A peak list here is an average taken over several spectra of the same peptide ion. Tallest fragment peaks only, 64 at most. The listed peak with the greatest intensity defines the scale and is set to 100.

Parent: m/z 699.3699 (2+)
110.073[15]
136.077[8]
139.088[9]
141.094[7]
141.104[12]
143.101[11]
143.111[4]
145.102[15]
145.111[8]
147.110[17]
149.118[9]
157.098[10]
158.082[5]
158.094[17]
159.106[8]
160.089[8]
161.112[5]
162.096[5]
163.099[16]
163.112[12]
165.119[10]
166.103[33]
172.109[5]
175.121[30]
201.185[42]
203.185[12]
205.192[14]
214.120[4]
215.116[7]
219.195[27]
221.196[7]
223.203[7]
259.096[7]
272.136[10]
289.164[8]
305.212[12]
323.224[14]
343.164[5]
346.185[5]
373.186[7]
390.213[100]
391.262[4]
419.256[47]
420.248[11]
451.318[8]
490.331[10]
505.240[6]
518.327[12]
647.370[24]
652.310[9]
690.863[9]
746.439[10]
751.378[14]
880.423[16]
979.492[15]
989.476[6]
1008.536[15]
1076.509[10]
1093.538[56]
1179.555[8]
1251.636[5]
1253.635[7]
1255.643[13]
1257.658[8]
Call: (itraq8)-NVEVFDTGGR, probability 0.99
Matched intensity: 43%
Cleavages seen: 8 of 9
Protein match: Thiosulfate-binding protein (cysP, P16700)
Residues: 190-199
Fragment assignments: {"y1-NH3": 158.094, "y1": 175.121, "y2-NH3": 215.116, "y3-NH3": 272.136, "y3": 289.164, "tag ion": 305.212, "y4-NH3": 373.186, "y4": 390.213, "a1": 391.262, "b1": 419.256, "a2": 490.331, "y5": 505.240, "b2": 518.327, "b3": 647.370, "y6": 652.310, "p-NH3++": 690.863, "b4": 746.439, "y7": 751.378, "y8": 880.423, "y9": 979.492, "b6": 1008.536}

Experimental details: The sample under study is from Escherichia coli. Fragmentation used: HCD.